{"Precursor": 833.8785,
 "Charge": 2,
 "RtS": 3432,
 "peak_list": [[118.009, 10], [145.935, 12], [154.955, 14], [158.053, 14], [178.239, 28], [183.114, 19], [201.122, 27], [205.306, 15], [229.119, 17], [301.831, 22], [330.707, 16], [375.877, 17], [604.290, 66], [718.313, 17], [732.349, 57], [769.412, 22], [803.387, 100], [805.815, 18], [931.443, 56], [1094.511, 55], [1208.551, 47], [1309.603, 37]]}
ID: EVETNYQAQGPSGMR
Match confidence: 99%
Formula: C68H107N21O26S | Theoretical neutral mass: 1665.7417 Da | Precursor error: +0.5 ppm | Explained intensity: 70% | Organism: Caenorhabditis elegans | Stretches of unproven order: E1-V2, G10-R15
Peak labels: y6 = 604.290, y7 +Q = 732.349, y8 +A = 803.387, y9 +Q = 931.443, y10 +Y = 1094.511, y11 +N = 1208.551, y12 +T = 1309.603, b2 +EV = 229.119, b6-H2O = 718.313, a2 = 201.122

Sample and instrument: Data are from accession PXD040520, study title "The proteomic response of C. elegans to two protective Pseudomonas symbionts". The biological source of the sample is Caenorhabditis elegans. Recorded for this sample: material: whole body; genotype: wild type; treatment: Escherichia coli OP50 (control); time: 12 h post L4 (young adult); medium: peptone-free medium plates. Peptides were produced with trypsin as the protease. The measurements used Orbitrap Fusion Lumos as the mass spectrometer and HCD for fragmentation.